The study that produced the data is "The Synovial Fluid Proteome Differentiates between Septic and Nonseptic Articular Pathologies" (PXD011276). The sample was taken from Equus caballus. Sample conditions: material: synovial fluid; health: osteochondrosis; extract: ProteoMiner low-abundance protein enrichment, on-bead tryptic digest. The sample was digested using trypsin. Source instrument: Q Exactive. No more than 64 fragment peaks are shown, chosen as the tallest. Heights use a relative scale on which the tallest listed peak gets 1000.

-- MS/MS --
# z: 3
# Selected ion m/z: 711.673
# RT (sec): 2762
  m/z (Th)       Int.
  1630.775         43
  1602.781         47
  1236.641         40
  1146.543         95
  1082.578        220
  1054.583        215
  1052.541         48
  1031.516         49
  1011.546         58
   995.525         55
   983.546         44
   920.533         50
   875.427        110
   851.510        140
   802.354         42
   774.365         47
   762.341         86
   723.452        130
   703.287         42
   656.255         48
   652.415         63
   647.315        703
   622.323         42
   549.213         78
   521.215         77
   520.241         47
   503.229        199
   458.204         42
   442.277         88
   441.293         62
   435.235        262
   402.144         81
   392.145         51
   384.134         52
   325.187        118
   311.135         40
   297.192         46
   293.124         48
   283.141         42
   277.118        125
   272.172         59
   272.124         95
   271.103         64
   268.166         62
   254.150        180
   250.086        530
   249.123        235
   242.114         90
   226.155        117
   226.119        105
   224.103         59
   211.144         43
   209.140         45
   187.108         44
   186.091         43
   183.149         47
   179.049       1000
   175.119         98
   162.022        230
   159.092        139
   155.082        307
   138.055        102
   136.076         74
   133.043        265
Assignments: 179.05 -> y1 | 250.09 -> y2 | 503.23 -> y5 | 187.11 -> b2 | 442.28 -> b4 | 652.42 -> b6 | 723.45 -> b7 | 851.51 -> b8 | 1011.55 -> b9 | 1082.58 -> b10 | 1630.78 -> b15 | 268.17 -> b3-H2O | 983.55 -> a9 | 1054.58 -> a10 | 1602.78 -> a15 | 224.10 -> internal PGS-H2O | 226.12 -> internal APG | 242.11 -> internal PGS | 254.15 -> internal PGV | 325.19 -> internal PGVA | 402.14 -> internal PGSC[+57.0215] | 549.21 -> internal PGSC[+57.0215]F | 133.04 -> imm. C(cam)
Leading candidate: VSVRPLAQC[+57.0215]APGSC[+57.0215]FPGVAC[+57.0215], 99%
Molecular formula: C90H145N27O27S3; Calculated mass: 2131.9965 Da; Bond coverage: 10 of 19; Protein: Cartilage oligomeric matrix protein (COMP, F6U3D3); Position in protein: 87-106; Measured neutral mass: 2131.997 Da; Specificity: one end was not made by the enzyme; Order taken from the database: V1-S2, V3-R4, P5-L6, P11-F15, P16-V18